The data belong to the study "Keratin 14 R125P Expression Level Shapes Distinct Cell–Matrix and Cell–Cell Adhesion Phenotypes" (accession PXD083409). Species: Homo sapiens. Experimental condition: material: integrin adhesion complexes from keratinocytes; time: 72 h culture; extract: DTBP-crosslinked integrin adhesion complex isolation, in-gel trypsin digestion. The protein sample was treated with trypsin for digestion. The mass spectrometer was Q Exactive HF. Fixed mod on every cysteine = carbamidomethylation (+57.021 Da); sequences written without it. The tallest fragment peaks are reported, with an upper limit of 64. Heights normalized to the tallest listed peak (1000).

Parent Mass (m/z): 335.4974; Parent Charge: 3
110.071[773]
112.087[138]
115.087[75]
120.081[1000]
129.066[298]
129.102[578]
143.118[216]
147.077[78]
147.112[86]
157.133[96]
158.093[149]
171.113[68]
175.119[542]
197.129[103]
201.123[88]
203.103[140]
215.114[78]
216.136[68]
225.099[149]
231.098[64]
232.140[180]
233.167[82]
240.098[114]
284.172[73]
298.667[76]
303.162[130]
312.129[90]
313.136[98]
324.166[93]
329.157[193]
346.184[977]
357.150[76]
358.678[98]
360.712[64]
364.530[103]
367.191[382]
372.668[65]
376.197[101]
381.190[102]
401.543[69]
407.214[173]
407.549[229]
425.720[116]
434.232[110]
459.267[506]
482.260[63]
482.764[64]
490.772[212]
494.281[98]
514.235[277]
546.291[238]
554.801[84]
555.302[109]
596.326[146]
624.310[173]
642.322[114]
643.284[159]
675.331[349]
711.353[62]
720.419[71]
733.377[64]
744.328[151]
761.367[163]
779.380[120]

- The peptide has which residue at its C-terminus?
  R = arginine.

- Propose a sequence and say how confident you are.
  FLTESHDR - high

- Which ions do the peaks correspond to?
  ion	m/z
Imm-H	110.071
Imm-R-NH3	112.087
Imm-F	120.081
y1-NH3	158.093
y1	175.119
a2	233.167
y5-H2O(2+)	313.136
y6(2+)	372.668
y4	514.235
y5	643.284
y6	744.328